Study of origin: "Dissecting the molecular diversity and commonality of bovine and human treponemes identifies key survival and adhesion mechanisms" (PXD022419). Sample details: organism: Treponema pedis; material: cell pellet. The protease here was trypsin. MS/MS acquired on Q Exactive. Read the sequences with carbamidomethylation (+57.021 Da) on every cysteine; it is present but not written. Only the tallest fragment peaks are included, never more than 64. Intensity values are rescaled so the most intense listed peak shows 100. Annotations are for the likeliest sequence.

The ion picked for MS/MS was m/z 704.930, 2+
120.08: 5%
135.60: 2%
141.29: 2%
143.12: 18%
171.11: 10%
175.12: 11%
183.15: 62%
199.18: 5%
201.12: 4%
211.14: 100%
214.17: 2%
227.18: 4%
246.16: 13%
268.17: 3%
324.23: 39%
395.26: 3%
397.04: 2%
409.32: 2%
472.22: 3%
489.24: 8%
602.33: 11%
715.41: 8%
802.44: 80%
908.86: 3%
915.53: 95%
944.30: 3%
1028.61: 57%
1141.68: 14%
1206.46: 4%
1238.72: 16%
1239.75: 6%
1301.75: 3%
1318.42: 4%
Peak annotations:
y(1) 175.12
y(2) 246.16
y(4) 489.24
y(5) 602.33
y(6) 715.41
y(7) 802.44
y(8) 915.53
y(9) 1028.61
b(2) 171.11
b(3) 268.17
y(4)-NH3 472.22
a(2) 143.12
int. PL-CO 183.15
int. LI-CO 199.18
int. IS 201.12
int. PL 211.14
int. LI 227.18
int. PLI 324.23
Candidates:
1) AVPLIISLINEAR	99%
Explained intensity: 88%